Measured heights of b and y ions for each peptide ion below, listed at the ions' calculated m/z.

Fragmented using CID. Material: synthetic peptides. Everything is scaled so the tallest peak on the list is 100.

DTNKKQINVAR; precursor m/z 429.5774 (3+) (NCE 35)
- (175.119,6%) [y1]
- (217.082,9%) [b2]
- (246.156,20%) [y2]
- (294.161,3%) [b5²⁺]
- (331.125,3%) [b3]
- (345.224,34%) [y3]
- (350.709,23%) [y6²⁺]
- (358.190,46%) [b6²⁺]
- (414.756,100%) [y7²⁺]
- (459.220,66%) [b4]
- (471.754,11%) [b8²⁺]
- (478.804,37%) [y8²⁺]
- (521.288,17%) [b9²⁺]
- (535.825,89%) [y9²⁺]
- (556.807,9%) [b10²⁺]
- (572.352,34%) [y5]
- (586.349,6%) [y10²⁺]
- (587.315,26%) [b5]
- (700.410,11%) [y6]
- (715.373,3%) [b6]
- (828.505,6%) [y7]

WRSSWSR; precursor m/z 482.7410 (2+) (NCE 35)
- (175.119,23%) [y1]
- (262.151,5%) [y2]
- (343.188,26%) [b2]
- (389.701,16%) [y6²⁺]
- (395.685,3%) [b6²⁺]
- (430.220,8%) [b3]
- (448.230,10%) [y3]
- (517.252,8%) [b4]
- (535.262,16%) [y4]
- (622.294,100%) [y5]
- (703.331,25%) [b5]
- (790.363,31%) [b6]

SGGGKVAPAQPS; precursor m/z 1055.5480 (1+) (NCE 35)
- (387.199,2%) [b5]
- (486.267,5%) [b6]
- (499.251,10%) [y5]
- (557.304,32%) [b7]
- (570.288,11%) [y6]
- (654.357,2%) [b8]
- (669.357,2%) [y7]
- (725.394,13%) [b9]
- (853.453,100%) [b10]
- (854.473,5%) [y9]
- (911.495,3%) [y10]
- (950.505,5%) [b11]
- (968.516,1%) [y11]

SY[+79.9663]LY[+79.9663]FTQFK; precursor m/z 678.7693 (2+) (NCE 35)
- (294.181,4%) [y2]
- (331.069,36%) [b2]
- (422.240,6%) [y3]
- (444.153,14%) [b3]
- (457.196,2%) [y6²⁺]
- (513.738,10%) [y7²⁺]
- (523.287,13%) [y4]
- (635.253,23%) [y8²⁺]
- (670.356,100%) [y5]
- (687.183,7%) [b4]
- (834.251,5%) [b5]
- (913.386,26%) [y6]
- (935.299,4%) [b6]
- (1026.470,50%) [y7]
- (1063.357,3%) [b7]
- (1210.426,8%) [b8]